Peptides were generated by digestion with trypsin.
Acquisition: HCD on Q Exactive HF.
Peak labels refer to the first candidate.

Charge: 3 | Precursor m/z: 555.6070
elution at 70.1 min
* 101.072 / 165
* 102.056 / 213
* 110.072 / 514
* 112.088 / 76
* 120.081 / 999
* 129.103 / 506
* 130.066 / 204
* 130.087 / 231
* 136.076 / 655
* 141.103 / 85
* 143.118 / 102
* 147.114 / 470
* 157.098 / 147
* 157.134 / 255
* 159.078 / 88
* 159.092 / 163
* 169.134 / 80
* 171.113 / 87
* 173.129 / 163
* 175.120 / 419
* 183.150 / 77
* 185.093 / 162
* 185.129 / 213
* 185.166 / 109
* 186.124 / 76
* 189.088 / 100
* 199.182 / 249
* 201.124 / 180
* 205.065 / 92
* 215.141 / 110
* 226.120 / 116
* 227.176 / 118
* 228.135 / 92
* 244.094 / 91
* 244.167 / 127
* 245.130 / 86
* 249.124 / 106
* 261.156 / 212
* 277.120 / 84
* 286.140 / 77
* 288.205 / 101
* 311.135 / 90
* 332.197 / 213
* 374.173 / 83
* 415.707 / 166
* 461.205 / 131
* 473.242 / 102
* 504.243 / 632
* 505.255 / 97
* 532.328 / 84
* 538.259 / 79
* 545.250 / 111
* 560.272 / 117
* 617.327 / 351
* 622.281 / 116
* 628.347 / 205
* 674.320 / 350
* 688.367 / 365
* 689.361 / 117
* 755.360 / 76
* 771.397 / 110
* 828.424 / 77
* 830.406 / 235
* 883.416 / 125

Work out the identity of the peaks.
147.114 y1
261.156 y2
332.197 y3
504.243 y5
617.327 y6
688.367 y7
185.093 b2
461.205 b4
560.272 b5
674.320 b6
830.406 b8
129.103 y1-H2O
130.087 y1-NH3
828.424 y9-CH4SO
157.098 a2
244.094 GDA internal
286.140 LGD internal
374.173 PFE internal
473.242 PFEV internal
102.056 E immonium
120.081 F immonium

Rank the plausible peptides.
{"SPFEVNVGM[+15.9949]ALGDANK": "near certain"}

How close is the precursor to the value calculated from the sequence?
theoretical_mz=555.6031; error=+7.0 ppm.

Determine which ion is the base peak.
Ion: F immonium. m/z: 120.081. Corresponds to the immonium ion of phenylalanine.

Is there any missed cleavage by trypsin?
Zero.